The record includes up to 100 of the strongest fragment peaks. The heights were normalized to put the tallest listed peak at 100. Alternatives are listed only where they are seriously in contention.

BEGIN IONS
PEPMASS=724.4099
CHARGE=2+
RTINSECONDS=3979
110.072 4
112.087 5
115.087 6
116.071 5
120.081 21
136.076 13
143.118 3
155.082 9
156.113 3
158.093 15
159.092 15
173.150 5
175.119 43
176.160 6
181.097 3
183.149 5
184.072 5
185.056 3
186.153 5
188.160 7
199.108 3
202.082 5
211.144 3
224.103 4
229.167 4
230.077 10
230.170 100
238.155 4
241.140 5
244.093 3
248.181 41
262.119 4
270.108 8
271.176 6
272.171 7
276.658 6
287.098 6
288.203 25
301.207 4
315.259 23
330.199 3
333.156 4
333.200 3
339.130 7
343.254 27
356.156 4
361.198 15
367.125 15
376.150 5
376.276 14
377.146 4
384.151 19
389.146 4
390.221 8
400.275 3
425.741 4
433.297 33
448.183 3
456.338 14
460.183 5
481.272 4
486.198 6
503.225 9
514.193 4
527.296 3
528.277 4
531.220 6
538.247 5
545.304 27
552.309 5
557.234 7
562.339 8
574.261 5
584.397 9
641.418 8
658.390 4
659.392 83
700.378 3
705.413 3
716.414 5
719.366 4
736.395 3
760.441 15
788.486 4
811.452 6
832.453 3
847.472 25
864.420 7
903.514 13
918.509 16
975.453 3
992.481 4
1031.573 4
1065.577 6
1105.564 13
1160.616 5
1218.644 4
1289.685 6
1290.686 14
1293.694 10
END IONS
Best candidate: (+229.16)-ILQGFDQELR (prob. 0.99)
Theoretical neutral mass: 1446.8034 Da
Cleavages seen: 9 of 9
Neutral mass: 1446.805 Da
Peak labels: 112.087: Imm-R-NH3, 120.081: Imm-F, 158.093: y1-NH3, 175.119: y1, 230.170: cleaved tag, 271.176: y2-NH3, 288.203: y2, 315.259: a1, 333.156: int QGF, 343.254: b1, 448.183: int QGFD, 456.338: b2, 527.296: y4-H2O, 528.277: y4-NH3, 545.304: y4, 584.397: b3, 641.418: b4, 788.486: b5, 864.420: y7, 903.514: b6, 975.453: y8-NH3, 992.481: y8, 1031.573: b7, 1105.564: y9, 1160.616: b8

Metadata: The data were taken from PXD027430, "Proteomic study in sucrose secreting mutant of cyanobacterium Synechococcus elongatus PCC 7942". The sample is from Synechococcus elongatus PCC 7942 = FACHB-805. Sample conditions: strain: PCC 7942. Enzyme: trypsin. The data come from Q Exactive HF.